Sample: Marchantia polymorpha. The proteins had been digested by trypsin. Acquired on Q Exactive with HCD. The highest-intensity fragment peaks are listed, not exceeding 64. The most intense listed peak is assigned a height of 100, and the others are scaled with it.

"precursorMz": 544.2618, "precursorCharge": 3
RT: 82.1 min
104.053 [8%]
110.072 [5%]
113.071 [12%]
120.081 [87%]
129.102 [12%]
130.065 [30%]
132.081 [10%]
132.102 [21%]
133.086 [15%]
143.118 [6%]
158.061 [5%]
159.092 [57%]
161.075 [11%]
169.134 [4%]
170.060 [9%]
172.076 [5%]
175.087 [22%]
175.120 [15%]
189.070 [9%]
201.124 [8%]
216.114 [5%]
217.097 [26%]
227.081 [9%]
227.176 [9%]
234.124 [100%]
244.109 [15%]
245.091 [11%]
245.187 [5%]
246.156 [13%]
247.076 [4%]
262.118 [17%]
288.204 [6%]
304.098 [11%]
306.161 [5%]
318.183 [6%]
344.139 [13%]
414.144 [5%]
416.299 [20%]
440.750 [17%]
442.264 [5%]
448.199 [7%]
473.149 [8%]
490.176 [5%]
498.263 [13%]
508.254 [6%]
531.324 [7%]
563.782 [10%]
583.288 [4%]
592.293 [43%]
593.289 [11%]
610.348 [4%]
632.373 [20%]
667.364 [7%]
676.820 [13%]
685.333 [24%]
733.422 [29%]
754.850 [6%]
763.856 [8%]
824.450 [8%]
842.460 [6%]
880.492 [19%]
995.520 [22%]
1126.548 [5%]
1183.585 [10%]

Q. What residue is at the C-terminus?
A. R = arginine.

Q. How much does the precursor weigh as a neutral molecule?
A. Applying (m/z − 1.00728) × 3 yields 1629.764 Da.

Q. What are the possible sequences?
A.
  NFWGMDFTTDKLR: 99%

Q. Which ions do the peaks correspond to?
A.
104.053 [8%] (M immonium)
110.072 [5%] (?)
113.071 [12%] (?)
120.081 [87%] (F immonium)
129.102 [12%] (?)
130.065 [30%] (?)
132.081 [10%] (?)
132.102 [21%] (?)
133.086 [15%] (?)
143.118 [6%] (?)
158.061 [5%] (?)
159.092 [57%] (W immonium)
161.075 [11%] (int GM-CO)
169.134 [4%] (?)
170.060 [9%] (?)
172.076 [5%] (?)
175.087 [22%] (?)
175.120 [15%] (y1)
189.070 [9%] (int GM)
201.124 [8%] (?)
216.114 [5%] (?)
217.097 [26%] (?)
227.081 [9%] (?)
227.176 [9%] (?)
234.124 [100%] (a2)
244.109 [15%] (b2-H2O)
245.091 [11%] (b2-NH3)
245.187 [5%] (?)
246.156 [13%] (?)
247.076 [4%] (int MD)
262.118 [17%] (b2)
288.204 [6%] (y2)
304.098 [11%] (int GMD)
306.161 [5%] (?)
318.183 [6%] (?)
344.139 [13%] (?)
414.144 [5%] (?)
416.299 [20%] (y3)
440.750 [17%] (y7 2+)
442.264 [5%] (?)
448.199 [7%] (b3)
473.149 [8%] (?)
490.176 [5%] (int WGMD)
498.263 [13%] (y8 2+)
508.254 [6%] (?)
531.324 [7%] (y4)
563.782 [10%] (y9 2+)
583.288 [4%] (y10-H2O 2+)
592.293 [43%] (y10 2+)
593.289 [11%] (?)
610.348 [4%] (?)
632.373 [20%] (y5)
667.364 [7%] (?)
676.820 [13%] (y11-NH3 2+)
685.333 [24%] (y11 2+)
733.422 [29%] (y6)
754.850 [6%] (?)
763.856 [8%] (?)
824.450 [8%] (?)
842.460 [6%] (?)
880.492 [19%] (y7)
995.520 [22%] (y8)
1126.548 [5%] (?)
1183.585 [10%] (y10)

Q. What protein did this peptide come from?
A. Small ribosomal subunit protein eS1 (AXG93_4666s1090, A0A176W283), residues 99 to 111 (not unique: other genes encoding it, 1).

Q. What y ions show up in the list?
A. y1, y2, y3, y4, y5, y6, y7, y8, y9, y10 and y11.

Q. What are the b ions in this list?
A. b2 and b3.

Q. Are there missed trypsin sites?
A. 1, after K11.